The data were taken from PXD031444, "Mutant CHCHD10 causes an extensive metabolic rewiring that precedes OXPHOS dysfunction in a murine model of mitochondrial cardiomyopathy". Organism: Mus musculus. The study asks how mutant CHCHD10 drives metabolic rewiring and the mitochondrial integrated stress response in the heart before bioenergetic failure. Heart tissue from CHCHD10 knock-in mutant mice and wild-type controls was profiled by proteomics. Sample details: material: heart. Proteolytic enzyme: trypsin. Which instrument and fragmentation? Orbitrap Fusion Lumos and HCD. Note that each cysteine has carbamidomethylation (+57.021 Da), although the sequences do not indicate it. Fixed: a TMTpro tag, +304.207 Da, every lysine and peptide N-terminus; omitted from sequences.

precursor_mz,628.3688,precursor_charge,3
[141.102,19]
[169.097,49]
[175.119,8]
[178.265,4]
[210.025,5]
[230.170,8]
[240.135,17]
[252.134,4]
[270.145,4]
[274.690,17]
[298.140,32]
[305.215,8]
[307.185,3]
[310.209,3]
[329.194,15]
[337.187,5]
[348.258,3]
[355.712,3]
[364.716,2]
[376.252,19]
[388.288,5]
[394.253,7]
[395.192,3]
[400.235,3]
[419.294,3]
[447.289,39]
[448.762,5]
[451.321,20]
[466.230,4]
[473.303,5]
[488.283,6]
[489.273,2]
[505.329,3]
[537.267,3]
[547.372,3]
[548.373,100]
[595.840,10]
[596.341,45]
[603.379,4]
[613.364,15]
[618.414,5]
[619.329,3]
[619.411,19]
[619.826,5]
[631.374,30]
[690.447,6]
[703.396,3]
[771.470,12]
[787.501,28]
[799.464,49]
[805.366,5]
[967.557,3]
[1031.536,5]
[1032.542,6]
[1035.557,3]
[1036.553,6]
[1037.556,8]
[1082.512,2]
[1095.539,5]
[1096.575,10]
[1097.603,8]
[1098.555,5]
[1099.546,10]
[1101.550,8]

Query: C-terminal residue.
Lysine [K].

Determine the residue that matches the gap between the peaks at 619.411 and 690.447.
The residue matching the gap of 71.036 is alanine (A), residue mass 71.037.

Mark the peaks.
451.321: y1 +K
548.373: y2 +P
274.690: y2++
619.411: y3 +A
310.209: y3++
690.447: y4 +A
787.501: y5 +P
394.253: y5++
376.252: b1 +A
447.289: b2 +A
631.374: b4 +PS
799.464: b6 +PA
967.557: b8 +PA
613.364: b4-H2O
348.258: a1
419.294: a2
603.379: a4
771.470: a6
141.102: internal AP-CO
169.097: internal AP
240.135: internal APA
298.140: internal PAE
337.187: internal PAPA
395.192: internal PAEP
466.230: internal PAPAE
537.267: internal PAEPAA
305.215: cleaved tag

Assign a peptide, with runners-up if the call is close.
AAPSPAPAEPAAPK - 99%

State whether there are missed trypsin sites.
No site was missed.

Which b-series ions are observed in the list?
b1, b2, b4, b6 and b8.

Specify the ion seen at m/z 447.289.
m/z 447.289 represents b2, namely the first 2 residues (AA), charge 1+.

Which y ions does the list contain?
y1, y2, y3, y4 and y5.